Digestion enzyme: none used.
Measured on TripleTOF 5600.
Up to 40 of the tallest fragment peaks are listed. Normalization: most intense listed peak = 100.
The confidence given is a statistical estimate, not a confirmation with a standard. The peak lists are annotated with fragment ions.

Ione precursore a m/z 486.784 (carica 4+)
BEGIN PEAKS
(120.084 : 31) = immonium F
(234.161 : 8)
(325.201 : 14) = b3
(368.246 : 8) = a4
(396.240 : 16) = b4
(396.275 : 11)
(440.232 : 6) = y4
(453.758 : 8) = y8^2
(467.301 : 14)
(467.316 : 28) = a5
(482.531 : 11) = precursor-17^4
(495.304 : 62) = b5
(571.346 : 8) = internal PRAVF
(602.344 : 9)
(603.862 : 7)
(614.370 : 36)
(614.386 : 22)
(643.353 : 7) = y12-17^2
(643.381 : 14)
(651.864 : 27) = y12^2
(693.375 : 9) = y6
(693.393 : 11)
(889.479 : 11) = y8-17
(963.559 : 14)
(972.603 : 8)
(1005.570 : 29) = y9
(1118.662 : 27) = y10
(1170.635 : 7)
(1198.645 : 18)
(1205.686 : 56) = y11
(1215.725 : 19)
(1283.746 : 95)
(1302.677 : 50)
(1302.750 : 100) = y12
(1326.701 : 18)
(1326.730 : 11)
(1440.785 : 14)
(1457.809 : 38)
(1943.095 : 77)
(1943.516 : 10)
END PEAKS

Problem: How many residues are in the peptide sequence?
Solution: Its length is 18 residues.

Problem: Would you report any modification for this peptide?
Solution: No, none.

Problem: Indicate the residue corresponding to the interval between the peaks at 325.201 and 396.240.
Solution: Gap of 71.039 observed, consistent with residue mass 71.037 for alanine (A).

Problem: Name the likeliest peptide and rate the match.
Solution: APRAVFPSIVGRPRHQGV (confidence 99%)

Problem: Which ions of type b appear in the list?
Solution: b3, b4 and b5.